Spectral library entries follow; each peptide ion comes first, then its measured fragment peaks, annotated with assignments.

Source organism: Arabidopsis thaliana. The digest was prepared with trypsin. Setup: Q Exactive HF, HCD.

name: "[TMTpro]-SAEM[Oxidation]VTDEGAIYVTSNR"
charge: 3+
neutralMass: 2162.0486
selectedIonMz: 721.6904
mz: [136.076, 175.119, 217.082, 230.170, 245.077, 272.136, 277.085, 302.098, 305.214, 370.184, 376.194, 390.303, 392.246, 404.282, 418.298, 419.718, 438.242, 451.320, 460.214, 461.238, 463.283, 470.243, 475.320, 477.241, 518.751, 560.409, 576.310, 588.404, 592.326, 675.363, 739.367, 810.433, 838.429, 852.454, 923.491, 939.478, 980.514, 1109.558, 1224.584, 1325.634]
y: [135, 172, 84, 115, 76, 59, 102, 120, 134, 199, 86, 84, 111, 62, 313, 62, 71, 78, 61, 70, 219, 147, 165, 209, 49, 77, 242, 176, 500, 135, 999, 50, 208, 247, 102, 92, 264, 103, 127, 72]
ion: ["immonium Y", "y1+", "TD internal", null, "DE internal", "y2-NH3+", "EM[Oxidation] internal", "DEG internal", "cleaved tag", null, "y3+", null, "b1+", null, null, null, null, null, "y4-NH3+", null, "b2+", null, null, "y4+", null, null, "y5+", null, "b3+", "b4-CH4SO+", "b4+", "a5+", "b5+", "y7+", "y8+", "b6+", "y9+", "y10+", "y11+", "y12+"]
How sure: 99%